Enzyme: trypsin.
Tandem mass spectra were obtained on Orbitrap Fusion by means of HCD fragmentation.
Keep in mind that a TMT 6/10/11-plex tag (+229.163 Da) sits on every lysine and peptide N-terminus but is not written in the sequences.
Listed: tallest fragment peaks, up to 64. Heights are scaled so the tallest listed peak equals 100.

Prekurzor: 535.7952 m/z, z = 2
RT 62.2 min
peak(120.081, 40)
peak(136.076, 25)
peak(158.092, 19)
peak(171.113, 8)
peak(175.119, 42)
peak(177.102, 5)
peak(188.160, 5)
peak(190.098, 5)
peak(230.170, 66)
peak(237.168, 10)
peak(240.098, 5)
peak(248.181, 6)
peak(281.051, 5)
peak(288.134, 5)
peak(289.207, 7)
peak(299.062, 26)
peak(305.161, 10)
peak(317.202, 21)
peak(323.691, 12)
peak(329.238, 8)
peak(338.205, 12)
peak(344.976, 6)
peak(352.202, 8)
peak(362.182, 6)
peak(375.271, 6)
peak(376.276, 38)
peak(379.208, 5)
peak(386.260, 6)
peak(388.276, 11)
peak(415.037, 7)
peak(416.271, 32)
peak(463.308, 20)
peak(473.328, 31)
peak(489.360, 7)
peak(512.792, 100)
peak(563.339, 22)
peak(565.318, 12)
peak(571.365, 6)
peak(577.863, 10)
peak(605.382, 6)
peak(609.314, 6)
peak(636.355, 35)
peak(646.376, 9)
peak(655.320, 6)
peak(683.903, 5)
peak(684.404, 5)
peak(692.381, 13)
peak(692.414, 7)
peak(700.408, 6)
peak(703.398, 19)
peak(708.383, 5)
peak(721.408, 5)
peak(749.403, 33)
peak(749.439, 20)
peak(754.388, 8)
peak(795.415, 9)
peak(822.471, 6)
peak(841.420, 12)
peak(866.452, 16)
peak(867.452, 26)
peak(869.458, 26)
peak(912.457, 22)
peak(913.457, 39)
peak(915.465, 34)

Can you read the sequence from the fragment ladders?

Given a precursor m/z of 535.7952 and a charge of 2+, the neutral mass equals 1069.576 Da.

y ions read from the C-terminal end; the starting point is water plus a proton (19.018):
y1 175.119: +156.101 = R
y3 379.208: +204.089 = perhaps F + G (order unknown)
y5 655.320: +276.112 = perhaps E + F (order unknown)
y6 754.388: +99.068 = V
Going from the last y ion to the whole peptide (MH+): 316.20 = S with the terminal +229.16

b fragments, read from the N-terminus, starting with one proton (1.007):
b1 317.202: +316.195 = S with the terminal +229.16
b2 416.271: +99.069 = V
b3 563.339: +147.068 = F
b4 692.381: +129.042 = E
b5 749.403: +57.022 = G
From the last b ion up to MH+ less water: 303.17 = perhaps F + R (order unknown)

Given the precursor mass, the b ion at 749.403 and the y ion at 175.119 break bonds that are 147.07 apart: F

The match is the peptide SVFEGFR. Its calculated mass is 1069.576 Da.

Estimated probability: 99%
Peaks accounted for:
  175.119 y(1)
  379.208 y(3)
  655.320 y(5)
  754.388 y(6)
  317.202 b(1)
  416.271 b(2)
  563.339 b(3)
  692.381 b(4)
  749.403 b(5)
  158.092 y(1)-NH3
  305.161 y(2)-NH3
  362.182 y(3)-NH3
  289.207 a(1)
  388.276 a(2)
  721.408 a(5)
  120.081 Imm-F
  230.170 cleaved tag